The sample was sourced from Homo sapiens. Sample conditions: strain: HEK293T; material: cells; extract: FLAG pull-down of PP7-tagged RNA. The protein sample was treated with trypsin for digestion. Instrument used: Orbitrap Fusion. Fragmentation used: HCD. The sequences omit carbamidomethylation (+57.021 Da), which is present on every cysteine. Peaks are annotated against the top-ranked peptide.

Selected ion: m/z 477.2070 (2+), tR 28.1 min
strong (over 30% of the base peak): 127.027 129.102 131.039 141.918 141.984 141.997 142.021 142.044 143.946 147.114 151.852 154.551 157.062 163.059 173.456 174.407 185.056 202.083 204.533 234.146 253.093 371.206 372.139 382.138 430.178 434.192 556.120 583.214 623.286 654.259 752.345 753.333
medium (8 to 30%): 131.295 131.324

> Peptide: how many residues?
Number of residues: 8.

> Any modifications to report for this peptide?
The answer is no.

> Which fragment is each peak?
y(1): 147.114
y(2): 234.146
y(3): 371.206
y(5): 623.286
y(6): 752.345
b(2): 202.083
b(5): 583.214
y(1)-H2O: 129.102
b(2)-NH3: 185.056
int(EHD): 382.138

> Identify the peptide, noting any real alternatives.
SNEHDHSK, 0.98